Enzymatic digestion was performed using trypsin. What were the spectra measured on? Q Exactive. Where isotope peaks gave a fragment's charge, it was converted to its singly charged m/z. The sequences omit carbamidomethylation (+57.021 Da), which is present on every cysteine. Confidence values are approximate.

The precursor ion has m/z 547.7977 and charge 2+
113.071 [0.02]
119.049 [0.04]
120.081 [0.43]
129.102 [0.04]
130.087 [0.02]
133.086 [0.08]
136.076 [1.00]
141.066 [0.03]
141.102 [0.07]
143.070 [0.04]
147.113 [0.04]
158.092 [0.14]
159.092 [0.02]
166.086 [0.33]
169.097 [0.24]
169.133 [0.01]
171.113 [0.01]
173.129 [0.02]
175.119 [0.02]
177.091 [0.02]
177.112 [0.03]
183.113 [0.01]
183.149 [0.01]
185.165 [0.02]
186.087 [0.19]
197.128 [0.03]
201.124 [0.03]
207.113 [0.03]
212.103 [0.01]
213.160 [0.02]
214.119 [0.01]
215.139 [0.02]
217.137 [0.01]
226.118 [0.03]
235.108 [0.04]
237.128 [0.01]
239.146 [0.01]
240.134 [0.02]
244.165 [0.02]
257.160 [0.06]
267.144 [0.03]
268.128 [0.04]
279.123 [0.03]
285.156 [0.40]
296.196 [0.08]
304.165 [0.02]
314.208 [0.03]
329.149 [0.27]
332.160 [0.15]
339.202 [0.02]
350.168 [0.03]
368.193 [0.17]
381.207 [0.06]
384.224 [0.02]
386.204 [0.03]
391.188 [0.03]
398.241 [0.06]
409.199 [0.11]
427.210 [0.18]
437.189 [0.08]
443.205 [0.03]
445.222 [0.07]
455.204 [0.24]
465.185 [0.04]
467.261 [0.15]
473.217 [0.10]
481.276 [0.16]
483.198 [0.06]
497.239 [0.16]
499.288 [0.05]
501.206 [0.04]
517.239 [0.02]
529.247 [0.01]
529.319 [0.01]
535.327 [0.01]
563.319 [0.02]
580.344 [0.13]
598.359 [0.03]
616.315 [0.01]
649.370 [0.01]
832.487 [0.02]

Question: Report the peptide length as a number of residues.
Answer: A total of 10 residues.

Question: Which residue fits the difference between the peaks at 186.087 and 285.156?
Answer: Gap 99.069: valine (V), residue mass 99.068.

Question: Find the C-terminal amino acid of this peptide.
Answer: Phenylalanine (F).

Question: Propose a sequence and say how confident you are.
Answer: NAVITVPAYF - secure

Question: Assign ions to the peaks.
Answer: 120.081 (imm F), 136.076 (imm Y), 141.102 (int(PA-CO)), 158.092 (a2), 166.086 (y1), 169.097 (int(PA)), 169.133 (int(VP-CO)), 171.113 (int(AV)), 173.129 (int(TV-CO)), 183.113 (int(TV-H2O)), 185.165 (int(VI-CO)), 186.087 (b2), 197.128 (int(VP)), 201.124 (int(TV)), 207.113 (int(AY-CO)), 213.160 (int(VI)), 215.139 (int(IT)), 235.108 (int(AY)), 257.160 (a3), 267.144 (b3-H2O), 268.128 (b3-NH3), 285.156 (b3), 296.196 (int(VIT-H2O)), 314.208 (int(VIT)), 329.149 (y2), 332.160 (int(PAY)), 398.241 (b4), 481.276 (b5-H2O), 497.239 (y4), 499.288 (b5), 580.344 (b6-H2O), 598.359 (b6)

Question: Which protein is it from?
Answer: Heat shock 70 kDa protein 1-like (Hspa1l, P16627), residues 143 to 152 (shared; other genes: 7).

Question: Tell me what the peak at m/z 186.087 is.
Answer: m/z 186.087: b2, the first 2 residues (NA), charge 1+.

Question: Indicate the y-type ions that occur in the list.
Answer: y1, y2 and y4.

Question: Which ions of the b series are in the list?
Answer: b2, b3, b4, b5 and b6.